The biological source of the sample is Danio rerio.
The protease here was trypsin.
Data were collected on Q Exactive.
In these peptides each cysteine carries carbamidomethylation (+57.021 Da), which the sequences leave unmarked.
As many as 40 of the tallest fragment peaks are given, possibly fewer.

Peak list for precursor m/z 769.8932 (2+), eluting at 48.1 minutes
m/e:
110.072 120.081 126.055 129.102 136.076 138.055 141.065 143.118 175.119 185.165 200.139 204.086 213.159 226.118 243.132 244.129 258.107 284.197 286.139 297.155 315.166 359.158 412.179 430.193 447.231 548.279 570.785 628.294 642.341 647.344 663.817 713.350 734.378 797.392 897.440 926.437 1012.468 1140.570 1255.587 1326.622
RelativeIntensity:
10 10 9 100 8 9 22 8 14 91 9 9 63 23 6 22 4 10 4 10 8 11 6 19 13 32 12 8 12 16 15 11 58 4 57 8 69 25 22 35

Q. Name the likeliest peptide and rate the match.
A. IVADKDYSVTANSR, high

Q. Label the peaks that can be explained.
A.
136.076,imm. Y
175.119,y1+
185.165,a2+
213.159,b2+
244.129,internal DK
284.197,b3+
286.139,internal VAD
315.166,internal ADK
359.158,internal DKD
430.193,internal ADKD
447.231,y4+
548.279,y5+
570.785,y10++
628.294,y11++
642.341,b6+
647.344,y6+
663.817,y12++
713.350,y13++
734.378,y7+
897.440,y8+
1012.468,y9+
1140.570,y10+
1255.587,y11+
1326.622,y12+

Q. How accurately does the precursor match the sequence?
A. By calculation the m/z is 769.8941, which means an error of -1.2 ppm.

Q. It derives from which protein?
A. L-lactate dehydrogenase B-A chain (ldhba, Q9PVK4), residues 78 to 91.

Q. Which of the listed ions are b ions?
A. b2, b3 and b6.